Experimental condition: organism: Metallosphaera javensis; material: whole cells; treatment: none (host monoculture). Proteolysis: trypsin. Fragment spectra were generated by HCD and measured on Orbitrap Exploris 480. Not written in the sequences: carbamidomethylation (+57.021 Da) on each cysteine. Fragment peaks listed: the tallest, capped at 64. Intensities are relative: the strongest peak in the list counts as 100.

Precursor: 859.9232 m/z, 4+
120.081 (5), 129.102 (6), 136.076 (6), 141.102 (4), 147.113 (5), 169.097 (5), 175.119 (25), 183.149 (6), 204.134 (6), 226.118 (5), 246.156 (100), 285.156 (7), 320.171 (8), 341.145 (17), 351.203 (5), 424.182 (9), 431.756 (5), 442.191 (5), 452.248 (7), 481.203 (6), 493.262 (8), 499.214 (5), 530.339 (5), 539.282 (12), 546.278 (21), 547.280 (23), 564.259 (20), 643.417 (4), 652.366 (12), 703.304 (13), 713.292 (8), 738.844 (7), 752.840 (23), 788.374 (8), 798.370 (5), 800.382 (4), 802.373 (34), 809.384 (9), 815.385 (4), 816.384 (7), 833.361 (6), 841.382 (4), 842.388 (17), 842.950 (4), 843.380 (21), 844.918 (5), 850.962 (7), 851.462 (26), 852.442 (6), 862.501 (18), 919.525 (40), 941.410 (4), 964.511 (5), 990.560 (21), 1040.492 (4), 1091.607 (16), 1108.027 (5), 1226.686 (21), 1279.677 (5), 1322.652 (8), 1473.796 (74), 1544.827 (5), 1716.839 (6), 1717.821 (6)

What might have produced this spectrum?
RYPM[Oxidation]PGDKADEEVVIPAGDTGMTAGPILSTFGK, firm, 99%

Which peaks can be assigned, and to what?
120.08 is immonium F, 129.10 is y1-18, 136.08 is immonium Y, 147.11 is y1, 204.13 is y2, 226.12 is int PAG, 320.17 is b2, 341.15 is int PAGD, 351.20 is y3, 431.76 is y8^2, 442.19 is int PAGDT, 452.25 is y4, 499.21 is int PAGDTG, 539.28 is y5, 564.26 is b4, 652.37 is y6, 703.30 is b12^2, 752.84 is b13^2, 802.37 is b14^2, 816.38 is b23^3, 833.36 is b7, 862.50 is y8, 919.53 is y9, 990.56 is y10, 1091.61 is y11, 1108.03 is b21^2, 1279.68 is y13, 1716.84 is b15